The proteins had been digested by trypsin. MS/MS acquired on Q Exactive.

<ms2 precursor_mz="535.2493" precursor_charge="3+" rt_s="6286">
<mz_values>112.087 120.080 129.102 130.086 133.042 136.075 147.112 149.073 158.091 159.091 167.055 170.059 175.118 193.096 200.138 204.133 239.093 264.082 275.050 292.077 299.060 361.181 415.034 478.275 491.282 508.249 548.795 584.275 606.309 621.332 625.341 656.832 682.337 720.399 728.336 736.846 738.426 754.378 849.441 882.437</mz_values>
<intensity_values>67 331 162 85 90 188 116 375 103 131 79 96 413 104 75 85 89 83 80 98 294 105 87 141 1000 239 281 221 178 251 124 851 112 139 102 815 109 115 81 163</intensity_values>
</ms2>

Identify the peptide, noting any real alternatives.
1) MC[Carbamidomethyl]TDDSRLFGFVR	99%

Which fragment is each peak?
112.087	R-17 immonium
120.080	F immonium
133.042	C(cam) immonium
158.091	y1-17
175.118	y1
264.082	a2
292.077	b2
478.275	y4
491.282	y8^2+
548.795	y9^2+
606.309	y10^2+
625.341	y5
656.832	y11^2+
728.336	y12-17^2+
736.846	y12^2+
738.426	y6

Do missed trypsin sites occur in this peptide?
missed=1; after R7.